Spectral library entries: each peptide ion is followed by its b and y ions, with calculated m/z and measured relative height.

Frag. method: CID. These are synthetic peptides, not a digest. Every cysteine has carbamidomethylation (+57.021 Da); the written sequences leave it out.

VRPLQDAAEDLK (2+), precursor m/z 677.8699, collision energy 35
256.18 : 6 = b2;
260.20 : 25 = y2;
375.22 : 6 = y3;
390.72 : 2 = b7^2;
426.24 : 3 = b8^2;
466.31 : 2 = b4;
490.76 : 2 = b9^2;
501.76 : 1 = y9^2;
504.27 : 3 = y4;
548.28 : 6 = b10^2;
550.29 : 4 = y10^2;
575.30 : 3 = y5;
594.37 : 5 = b5;
604.82 : 3 = b11^2;
628.34 : 2 = y11^2;
646.34 : 30 = y6;
709.40 : 40 = b6;
761.37 : 4 = y7;
780.44 : 6 = b7;
851.47 : 8 = b8;
889.43 : 1 = y8;
980.52 : 16 = b9;
1095.54 : 100 = b10;
1099.56 : 25 = y10;
1208.63 : 24 = b11

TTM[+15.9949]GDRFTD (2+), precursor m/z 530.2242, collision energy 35
203.10 : 19 = b2;
235.09 : 14 = y2;
350.14 : 6 = b3;
382.16 : 7 = y3;
407.16 : 3 = b4;
413.18 : 9 = b7^2;
429.18 : 97 = y7^2;
463.71 : 75 = b8^2;
479.70 : 35 = y8^2;
522.19 : 57 = b5;
538.26 : 10 = y4;
653.29 : 7 = y5;
678.29 : 16 = b6;
710.31 : 75 = y6;
825.36 : 33 = b7;
857.35 : 100 = y7;
926.40 : 7 = b8;
958.39 : 3 = y8

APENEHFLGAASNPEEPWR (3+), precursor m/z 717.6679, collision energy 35
361.20 : 1 = y2;
407.20 : 33 = y6^2;
413.18 : 2 = b7^2;
458.25 : 23 = y3;
464.22 : 7 = y7^2;
469.72 : 5 = b8^2;
498.23 : 7 = b9^2;
507.74 : 2 = y8^2;
533.75 : 20 = b10^2;
543.25 : 3 = y9^2;
569.27 : 19 = b11^2;
587.29 : 15 = y4;
607.28 : 3 = y11^2;
612.79 : 10 = b12^2;
663.83 : 4 = y12^2;
669.81 : 33 = b13^2;
678.28 : 3 = b6;
737.36 : 1 = y13^2;
782.85 : 7 = b15^2;
813.39 : 100 = y6;
825.35 : 3 = b7;
847.38 : 17 = b16^2;
927.43 : 16 = y7;
938.44 : 5 = b8;
988.94 : 2 = b18^2;
991.95 : 2 = y17^2;
995.46 : 3 = b9;
1014.46 : 12 = y8;
1066.50 : 6 = b10;
1085.50 : 4 = y9;
1137.53 : 6 = b11;
1213.56 : 2 = y11;
1224.56 : 4 = b12;
1338.61 : 7 = b13

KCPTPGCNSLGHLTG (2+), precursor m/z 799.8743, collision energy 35
289.13 : 7 = b2;
290.17 : 2 = y3;
427.23 : 4 = y4;
484.25 : 5 = y5;
487.23 : 8 = b4;
556.76 : 5 = y11^2;
558.25 : 2 = b10^2;
586.76 : 2 = b11^2;
597.34 : 4 = y6;
607.29 : 4 = y12^2;
641.31 : 10 = b6;
655.29 : 47 = b12^2;
684.37 : 4 = y7;
711.83 : 100 = b13^2;
735.83 : 58 = y14^2;
762.36 : 52 = b14^2;
915.38 : 4 = b8;
958.44 : 2 = y9;
1002.41 : 3 = b9;
1015.46 : 2 = y10;
1112.52 : 54 = y11;
1115.50 : 13 = b10;
1172.52 : 10 = b11;
1213.56 : 2 = y12;
1309.58 : 3 = b12;
1310.62 : 47 = y13;
1470.65 : 3 = y14

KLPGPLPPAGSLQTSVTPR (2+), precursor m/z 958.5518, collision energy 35
606.40 : 2 = b6;
655.86 : 17 = y13^2;
760.93 : 2 = y15^2;
788.43 : 2 = y7;
789.44 : 3 = y16^2;
837.96 : 100 = y17^2;
871.54 : 1 = b9;
894.50 : 17 = y18^2;
928.56 : 2 = b10;
1045.56 : 3 = y10;
1116.60 : 1 = y11;
1213.65 : 5 = y12;
1310.71 : 42 = y13;
1520.84 : 2 = y15;
1577.86 : 2 = y16;
1674.92 : 2 = y17

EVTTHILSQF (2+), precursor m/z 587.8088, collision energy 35
166.09 : 3 = y1;
229.12 : 4 = b2;
294.14 : 15 = y2;
341.18 : 2 = b6^2;
381.18 : 69 = y3;
397.72 : 1 = b7^2;
423.23 : 6 = y7^2;
431.21 : 3 = b4;
441.24 : 5 = b8^2;
473.75 : 5 = y8^2;
494.26 : 8 = y4;
505.27 : 53 = b9^2;
523.29 : 2 = y9^2;
568.27 : 3 = b5;
607.34 : 3 = y5;
681.36 : 11 = b6;
744.40 : 2 = y6;
794.44 : 100 = b7;
845.45 : 7 = y7;
881.47 : 24 = b8;
946.50 : 14 = y8;
1009.53 : 21 = b9

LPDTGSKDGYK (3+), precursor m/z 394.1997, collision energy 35
326.17 : 2 = b3;
367.20 : 2 = y3;
407.70 : 1 = b8^2;
428.21 : 8 = y8^2;
485.73 : 13 = y9^2;
534.25 : 100 = y10^2

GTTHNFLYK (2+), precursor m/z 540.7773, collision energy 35
260.12 : 1 = b3;
310.18 : 26 = y2;
386.19 : 2 = b7^2;
397.18 : 9 = b4;
411.22 : 60 = y6^2;
423.26 : 7 = y3;
461.74 : 100 = y7^2;
467.72 : 2 = b8^2;
511.23 : 10 = b5;
512.27 : 63 = y8^2;
570.33 : 11 = y4;
658.29 : 5 = b6;
684.37 : 38 = y5;
771.38 : 30 = b7;
821.43 : 33 = y6;
922.48 : 12 = y7;
934.44 : 28 = b8

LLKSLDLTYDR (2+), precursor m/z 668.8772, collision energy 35
227.18 : 1 = b2;
355.27 : 3 = b3;
442.30 : 7 = b4;
453.21 : 5 = y3;
554.26 : 12 = y4;
555.79 : 100 = y9^2;
612.34 : 15 = y10^2;
782.37 : 22 = y6;
783.50 : 10 = b7;
884.55 : 2 = b8;
895.45 : 19 = y7;
982.48 : 57 = y8;
1110.58 : 12 = y9;
1162.64 : 4 = b10

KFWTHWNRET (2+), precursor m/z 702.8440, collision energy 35
249.11 : 1 = y2;
276.17 : 7 = b2;
350.68 : 1 = b5^2;
353.17 : 2 = y5^2;
405.21 : 10 = y3;
421.70 : 24 = y6^2;
443.72 : 3 = b6^2;
462.25 : 15 = b3;
472.22 : 15 = y7^2;
500.74 : 3 = b7^2;
519.25 : 45 = y4;
563.30 : 16 = b4;
565.26 : 42 = y8^2;
578.79 : 20 = b8^2;
638.80 : 84 = y9^2;
643.31 : 87 = b9^2;
705.33 : 14 = y5;
842.39 : 100 = y6;
886.44 : 18 = b6;
943.44 : 89 = y7;
1000.48 : 8 = b7;
1129.52 : 65 = y8;
1156.58 : 3 = b8;
1276.59 : 25 = y9

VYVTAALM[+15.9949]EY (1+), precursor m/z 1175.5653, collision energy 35
458.16 : 9 = y3;
534.29 : 3 = b5;
571.24 : 12 = y4;
605.33 : 14 = b6;
642.28 : 14 = y5;
713.32 : 14 = y6;
718.41 : 35 = b7;
814.37 : 25 = y7;
865.45 : 46 = b8;
913.43 : 11 = y8;
994.49 : 100 = b9